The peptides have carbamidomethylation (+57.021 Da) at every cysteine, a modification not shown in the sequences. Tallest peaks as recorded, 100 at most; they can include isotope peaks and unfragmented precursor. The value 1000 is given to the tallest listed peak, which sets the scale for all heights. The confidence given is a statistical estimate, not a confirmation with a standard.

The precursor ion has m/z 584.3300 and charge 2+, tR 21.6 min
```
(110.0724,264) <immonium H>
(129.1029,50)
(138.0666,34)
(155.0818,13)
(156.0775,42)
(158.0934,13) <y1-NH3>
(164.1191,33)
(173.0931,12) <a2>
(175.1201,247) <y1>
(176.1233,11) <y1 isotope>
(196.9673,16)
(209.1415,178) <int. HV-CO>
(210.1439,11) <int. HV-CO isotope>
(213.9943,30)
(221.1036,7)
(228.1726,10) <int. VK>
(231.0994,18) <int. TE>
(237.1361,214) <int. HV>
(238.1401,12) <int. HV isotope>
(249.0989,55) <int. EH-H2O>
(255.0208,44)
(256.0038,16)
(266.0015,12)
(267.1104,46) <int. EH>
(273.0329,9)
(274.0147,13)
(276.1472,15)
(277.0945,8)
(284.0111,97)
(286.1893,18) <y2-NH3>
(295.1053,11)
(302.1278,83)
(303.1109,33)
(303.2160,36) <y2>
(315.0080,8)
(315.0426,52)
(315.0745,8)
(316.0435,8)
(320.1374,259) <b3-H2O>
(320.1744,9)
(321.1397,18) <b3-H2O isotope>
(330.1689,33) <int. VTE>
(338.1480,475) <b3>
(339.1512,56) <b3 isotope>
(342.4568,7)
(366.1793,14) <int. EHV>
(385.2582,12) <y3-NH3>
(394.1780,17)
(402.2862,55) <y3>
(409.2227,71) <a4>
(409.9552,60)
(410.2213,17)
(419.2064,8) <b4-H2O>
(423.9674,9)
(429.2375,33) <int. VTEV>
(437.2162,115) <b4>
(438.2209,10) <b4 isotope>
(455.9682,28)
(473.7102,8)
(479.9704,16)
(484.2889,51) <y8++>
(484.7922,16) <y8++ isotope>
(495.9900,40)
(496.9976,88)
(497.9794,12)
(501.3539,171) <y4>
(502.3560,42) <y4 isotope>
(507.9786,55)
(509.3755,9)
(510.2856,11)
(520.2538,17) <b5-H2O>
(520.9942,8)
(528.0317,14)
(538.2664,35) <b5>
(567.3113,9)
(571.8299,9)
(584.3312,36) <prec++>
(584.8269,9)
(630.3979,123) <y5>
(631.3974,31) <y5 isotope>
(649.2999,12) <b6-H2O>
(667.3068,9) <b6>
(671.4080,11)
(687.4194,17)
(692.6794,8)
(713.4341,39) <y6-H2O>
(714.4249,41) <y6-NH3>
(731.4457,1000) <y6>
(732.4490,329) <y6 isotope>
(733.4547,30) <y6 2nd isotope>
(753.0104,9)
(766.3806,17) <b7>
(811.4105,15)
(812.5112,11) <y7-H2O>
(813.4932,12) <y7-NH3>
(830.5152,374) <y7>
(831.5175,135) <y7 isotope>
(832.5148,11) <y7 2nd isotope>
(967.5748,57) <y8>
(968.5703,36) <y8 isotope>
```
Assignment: AEHVTEVVKR
P(correct): 0.99
PTMs: none | Calculated mass: 1166.6408 Da | Error: +4.0 ppm | Backbone bonds with an ion: 8 of 9 | Species: Homo sapiens | Order not fixed by the main ion series: A1-E2

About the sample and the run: Sample from Homo sapiens. Proteins were digested with trypsin. Fragmented by HCD.